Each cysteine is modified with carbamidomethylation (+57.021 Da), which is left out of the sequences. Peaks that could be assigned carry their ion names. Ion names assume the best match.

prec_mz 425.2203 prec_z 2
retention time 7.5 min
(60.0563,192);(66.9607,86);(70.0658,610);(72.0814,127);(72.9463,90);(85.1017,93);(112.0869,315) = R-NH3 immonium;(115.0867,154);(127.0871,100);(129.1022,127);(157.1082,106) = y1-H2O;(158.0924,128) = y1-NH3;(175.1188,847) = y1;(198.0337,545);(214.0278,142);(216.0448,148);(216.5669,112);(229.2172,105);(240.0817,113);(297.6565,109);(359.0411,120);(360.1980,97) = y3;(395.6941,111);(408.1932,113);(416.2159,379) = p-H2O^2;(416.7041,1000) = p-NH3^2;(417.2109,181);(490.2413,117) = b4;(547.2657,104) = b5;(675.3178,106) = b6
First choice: RGFEGQR, 90%
Molecular formula: C35H56N14O11
Explained intensity: 49%
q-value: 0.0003
Protein match: Aminotransferase (dapC, Q0RCS6)
Location: 500-506

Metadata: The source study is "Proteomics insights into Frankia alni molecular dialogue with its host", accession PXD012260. The sample analysed here came from Frankia alni ACN14a. Sample conditions: strain: ACN14a. Proteins were subjected to digestion with trypsin. Mass spectrometer used: Q Exactive.